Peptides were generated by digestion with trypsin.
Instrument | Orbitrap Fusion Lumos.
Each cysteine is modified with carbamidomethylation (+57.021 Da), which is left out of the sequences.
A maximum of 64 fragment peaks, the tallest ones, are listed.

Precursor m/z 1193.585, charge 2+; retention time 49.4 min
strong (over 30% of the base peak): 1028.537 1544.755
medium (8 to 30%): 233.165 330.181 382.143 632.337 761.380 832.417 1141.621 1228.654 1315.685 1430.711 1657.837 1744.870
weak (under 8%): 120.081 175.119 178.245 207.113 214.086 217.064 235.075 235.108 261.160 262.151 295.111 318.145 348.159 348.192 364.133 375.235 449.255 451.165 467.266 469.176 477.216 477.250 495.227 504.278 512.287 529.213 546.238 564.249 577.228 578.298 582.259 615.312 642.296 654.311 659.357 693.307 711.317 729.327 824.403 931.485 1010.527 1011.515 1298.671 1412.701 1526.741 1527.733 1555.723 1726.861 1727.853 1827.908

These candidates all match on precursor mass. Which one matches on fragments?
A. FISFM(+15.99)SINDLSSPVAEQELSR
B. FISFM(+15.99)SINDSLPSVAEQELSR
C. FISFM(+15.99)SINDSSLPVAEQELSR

Answer: C
b and y ions that find a matching peak: 18 for A, 18 for B and 20 for C.

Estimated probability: 99%
Ions assigned: y9 (1028.537) | y14 (1544.755) | y12 (1315.685) | y7 (832.417) | y16 (1744.870) | y13 (1430.711) | y11 (1228.654) | y5 (632.337) | y10 (1141.621) | y6 (761.380) | b3-H2O (330.181) | a2 (233.165) | internal-SFM(+15.99) (382.143) | y15 (1657.837) | b2 (261.160) | y3 (375.235) | y14-NH3 (1527.733) | immonium F (120.081) | b3 (348.192) | y4 (504.278) | internal-SFM(+15.99)-H2O (364.133) | y9-NH3 (1011.515) | y2 (262.151) | y1 (175.119) | internal-FM(+15.99) (295.111) | b6-H2O (711.317) | b4-H2O (477.250) | internal-SFM(+15.99)S (469.176) | y17-CH4SO (1827.908) | internal-M(+15.99)S (235.075) | y8 (931.485) | internal-ISFM(+15.99) (495.227) | y16-NH3 (1727.853) | y9-H2O (1010.527) | b5 (642.296) | internal-SF (235.108) | internal-M(+15.99)S-H2O (217.064) | y14-H2O (1526.741) | b6 (729.327) | y13-H2O (1412.701) | internal-PVAEQE (654.311) | y16-H2O (1726.861) | b7-H2O (824.403) | y5-NH3 (615.312) | internal-SF-CO (207.113) | internal-M(+15.99)SI (348.159) | b5-CH4SO (578.298)